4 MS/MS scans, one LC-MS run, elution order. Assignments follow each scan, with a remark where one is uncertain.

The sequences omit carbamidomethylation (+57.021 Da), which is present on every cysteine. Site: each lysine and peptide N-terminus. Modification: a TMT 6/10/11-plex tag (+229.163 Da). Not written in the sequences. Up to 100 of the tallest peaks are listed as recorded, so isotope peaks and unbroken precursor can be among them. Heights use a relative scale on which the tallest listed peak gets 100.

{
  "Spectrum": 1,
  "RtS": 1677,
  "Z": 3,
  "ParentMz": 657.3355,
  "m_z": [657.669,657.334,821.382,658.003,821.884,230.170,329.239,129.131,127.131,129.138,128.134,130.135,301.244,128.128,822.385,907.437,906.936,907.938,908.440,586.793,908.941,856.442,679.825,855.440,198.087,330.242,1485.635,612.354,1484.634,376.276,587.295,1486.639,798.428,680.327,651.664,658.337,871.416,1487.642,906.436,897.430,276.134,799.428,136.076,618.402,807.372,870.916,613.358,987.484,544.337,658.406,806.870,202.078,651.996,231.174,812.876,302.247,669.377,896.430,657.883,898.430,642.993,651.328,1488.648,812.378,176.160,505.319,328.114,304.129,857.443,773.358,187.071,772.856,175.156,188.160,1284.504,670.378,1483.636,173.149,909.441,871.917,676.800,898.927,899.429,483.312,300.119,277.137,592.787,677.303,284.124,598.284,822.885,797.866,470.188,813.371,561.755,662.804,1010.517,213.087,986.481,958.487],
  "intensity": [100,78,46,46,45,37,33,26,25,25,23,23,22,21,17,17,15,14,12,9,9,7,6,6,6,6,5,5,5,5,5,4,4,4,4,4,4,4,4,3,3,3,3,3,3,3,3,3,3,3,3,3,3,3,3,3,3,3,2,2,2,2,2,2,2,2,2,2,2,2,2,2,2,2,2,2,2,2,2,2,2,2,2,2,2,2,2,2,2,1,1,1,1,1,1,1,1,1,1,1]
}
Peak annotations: no ion series assigned
Proposed sequence: no confident match

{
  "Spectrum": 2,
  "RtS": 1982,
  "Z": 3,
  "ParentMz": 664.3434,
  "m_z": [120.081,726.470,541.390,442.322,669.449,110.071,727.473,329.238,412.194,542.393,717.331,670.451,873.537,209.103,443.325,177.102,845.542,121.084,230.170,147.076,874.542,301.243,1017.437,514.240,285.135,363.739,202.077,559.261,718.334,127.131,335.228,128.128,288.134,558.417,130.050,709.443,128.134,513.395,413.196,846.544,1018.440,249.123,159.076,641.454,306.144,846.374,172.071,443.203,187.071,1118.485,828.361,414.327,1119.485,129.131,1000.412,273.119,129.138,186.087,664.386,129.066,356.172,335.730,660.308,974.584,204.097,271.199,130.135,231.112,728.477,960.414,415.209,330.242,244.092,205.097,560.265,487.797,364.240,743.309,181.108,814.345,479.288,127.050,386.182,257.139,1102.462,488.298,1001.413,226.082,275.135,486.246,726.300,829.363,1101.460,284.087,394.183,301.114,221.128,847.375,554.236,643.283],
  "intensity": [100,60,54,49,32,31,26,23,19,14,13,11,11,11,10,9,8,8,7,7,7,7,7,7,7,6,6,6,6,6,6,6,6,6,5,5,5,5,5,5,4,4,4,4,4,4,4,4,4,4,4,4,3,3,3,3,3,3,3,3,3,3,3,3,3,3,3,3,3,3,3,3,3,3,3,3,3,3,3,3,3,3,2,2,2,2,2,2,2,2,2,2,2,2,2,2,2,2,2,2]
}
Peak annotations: 120.081 [Imm-F], 726.470 [b5], 541.390 [b3], 442.322 [b2], 669.449 [b4], 110.071 [Imm-H], 727.473 [b5 iso1], 329.238 [b1], 412.194 [y4], 542.393 [b3 iso1], 717.331 [y7], 670.451 [b4 iso1], 873.537 [b6], 209.103 [int. HA], 443.325 [b2 iso1], 177.102 [int. GF-CO], 845.542 [a6], 121.084 [Imm-F iso1], 230.170 [cleaved tag], 147.076 [y1], 874.542 [b6 iso1], 301.243 [a1], 1017.437 [y10], 285.135 [int. FH], 559.261 [y5], 718.334 [y7 iso1], 127.131 [tag reporter], 128.128 [tag reporter], 288.134 [int. GFT-H2O], 709.443 [b5-NH3], 128.134 [tag reporter], 513.395 [a3], 413.196 [int. FHAG], 846.544 [a6 iso1], 1018.440 [y10 iso1], 249.123 [int. FT], 159.076 [int. TG], 641.454 [a4], 306.144 [int. GFT], 846.374 [y8], 172.071 [int. GN], 443.203 [int. GTFH], 187.071 [y2-NH3], 1118.485 [y11], 828.361 [y8-H2O], 414.327 [a2], 1119.485 [y11 iso1], 129.131 [tag reporter], 1000.412 [y10-NH3], 273.119 [int. TGN], 129.138 [tag reporter], 186.087 [y2-H2O], 129.066 [y1-H2O], 356.172 [int. FHA], 660.308 [y6], 974.584 [b7], 204.097 [y2], 130.135 [tag reporter], 231.112 [int. FT-H2O], 728.477 [b5 iso2], 960.414 [y9], 330.242 [b1 iso1], 244.092 [int. NE], 205.097 [int. GF], 560.265 [y5 iso1], 181.108 [int. HA-CO], 386.182 [int. TFH], 257.139 [int. FH-CO], 1102.462 [y11-NH3 iso1], 1001.413 [y10-NH3 iso1], 226.082 [int. NE-H2O], 275.135 [y3], 829.363 [y8-H2O iso1], 1101.460 [y11-NH3], 394.183 [y4-H2O], 301.114 [int. GNE], 221.128 [int. FT-CO], 847.375 [y8 iso1], 643.283 [y6-NH3]
Proposed sequence: VIVQGFTGNEGTFHAGQ [almost certain, 99%]
Chemical formula: C86[13C]4H136N23[15N]O27
Calculated mass: 1990.0111 Da
Precursor error: -1.4 ppm
Bonds covered: 16 of 16
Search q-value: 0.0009
Source protein: Succinate--CoA ligase [ADP-forming] subunit alpha (sucD, A0A1Z3W3T2)

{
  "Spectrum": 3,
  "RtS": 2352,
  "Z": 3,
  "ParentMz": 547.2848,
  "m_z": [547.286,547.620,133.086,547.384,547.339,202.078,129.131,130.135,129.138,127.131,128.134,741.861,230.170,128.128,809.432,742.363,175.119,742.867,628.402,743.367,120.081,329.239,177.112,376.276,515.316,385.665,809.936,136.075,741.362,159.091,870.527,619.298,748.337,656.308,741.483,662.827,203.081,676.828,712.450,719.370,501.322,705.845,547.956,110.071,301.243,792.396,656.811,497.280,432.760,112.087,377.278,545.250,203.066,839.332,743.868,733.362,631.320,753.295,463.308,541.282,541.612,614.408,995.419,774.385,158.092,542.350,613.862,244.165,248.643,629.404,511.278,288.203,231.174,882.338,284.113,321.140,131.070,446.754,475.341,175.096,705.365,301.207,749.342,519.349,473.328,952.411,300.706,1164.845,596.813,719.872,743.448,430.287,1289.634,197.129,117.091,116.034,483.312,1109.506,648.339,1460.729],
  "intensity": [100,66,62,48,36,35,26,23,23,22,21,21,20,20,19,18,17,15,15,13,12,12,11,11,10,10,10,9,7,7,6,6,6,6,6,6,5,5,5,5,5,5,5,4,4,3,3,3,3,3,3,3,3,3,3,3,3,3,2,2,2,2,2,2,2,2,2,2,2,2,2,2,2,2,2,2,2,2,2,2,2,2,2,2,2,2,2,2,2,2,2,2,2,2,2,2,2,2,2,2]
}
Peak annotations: 547.286 [precursor³⁺], 547.620 [precursor³⁺ iso1], 129.131 [tag reporter], 130.135 [tag reporter], 129.138 [tag reporter], 127.131 [tag reporter], 128.134 [tag reporter], 230.170 [cleaved tag], 128.128 [tag reporter], 175.119 [y1], 628.402 [b3], 329.239 [b1], 515.316 [b2], 385.665 [y6²⁺], 159.091 [Imm-W], 870.527 [b5], 619.298 [y5], 656.308 [y10²⁺], 741.483 [b4], 547.956 [precursor³⁺ iso2], 301.243 [a1], 656.811 [y10²⁺ iso1], 112.087 [Imm-R-NH3], 545.250 [y4-NH3], 753.295 [y6-NH3], 541.282 [precursor-H2O³⁺], 541.612 [precursor-H2O³⁺ iso1], 995.419 [y8-NH3], 158.092 [y1-NH3], 629.404 [b3 iso1], 288.203 [y2], 231.174 [cleaved tag iso1], 882.338 [y7-NH3]
Proposed sequence: VWLLEEGNCLR, carrying a sodium ion in place of a proton (+21.982 Da) at an undetermined site [highly likely, 90%]

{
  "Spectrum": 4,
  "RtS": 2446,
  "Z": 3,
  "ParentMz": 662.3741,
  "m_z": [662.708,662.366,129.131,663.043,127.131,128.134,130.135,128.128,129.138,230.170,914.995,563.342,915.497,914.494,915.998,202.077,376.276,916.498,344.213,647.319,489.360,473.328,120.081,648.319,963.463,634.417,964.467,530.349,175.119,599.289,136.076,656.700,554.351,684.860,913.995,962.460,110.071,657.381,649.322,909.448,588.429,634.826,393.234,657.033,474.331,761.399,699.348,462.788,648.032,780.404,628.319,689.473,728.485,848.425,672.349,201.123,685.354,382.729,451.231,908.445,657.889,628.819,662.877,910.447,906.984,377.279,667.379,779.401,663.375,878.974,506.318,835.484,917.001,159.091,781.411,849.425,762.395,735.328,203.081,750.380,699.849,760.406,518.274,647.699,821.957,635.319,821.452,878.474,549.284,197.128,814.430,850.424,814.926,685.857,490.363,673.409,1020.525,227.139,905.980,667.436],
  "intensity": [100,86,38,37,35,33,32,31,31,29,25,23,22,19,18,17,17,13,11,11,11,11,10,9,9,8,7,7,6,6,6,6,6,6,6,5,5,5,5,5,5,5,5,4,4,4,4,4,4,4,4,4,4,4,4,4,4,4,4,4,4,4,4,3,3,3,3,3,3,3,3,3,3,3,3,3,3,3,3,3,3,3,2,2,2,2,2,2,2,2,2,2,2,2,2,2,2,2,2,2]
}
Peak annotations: 129.131 [tag reporter], 127.131 [tag reporter], 128.134 [tag reporter], 130.135 [tag reporter], 128.128 [tag reporter], 129.138 [tag reporter], 230.170 [cleaved tag], 915.497 [b6-H2O iso1], 914.494 [b6-H2O], 376.276 [y1], 916.498 [b6-H2O iso2], 344.213 [b1], 489.360 [y2], 120.081 [Imm-F], 656.700 [precursor-NH3³⁺], 657.381 [y9²⁺], 588.429 [y3], 657.033 [precursor-NH3³⁺ iso1], 689.473 [y4], 672.349 [b4], 377.279 [y1 iso1], 821.957 [y12²⁺ iso1], 821.452 [y12²⁺], 490.363 [y2 iso1]
Proposed sequence: NAQEFIENVTVLK, carrying a sodium ion in place of a proton (+21.982 Da) at an undetermined site [highly likely, 90%]
Source protein: Cytosol non-specific dipeptidase (EU348_15410, A0A411DQ37)

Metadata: The sample derives from Chryseobacterium sp. P567. Conditions of this sample: strain: WX1; material: cells; time: 24 h; medium: doxycycline degradation medium. Enzyme: trypsin. Fragmentation: HCD; instrument: Orbitrap Exploris 480.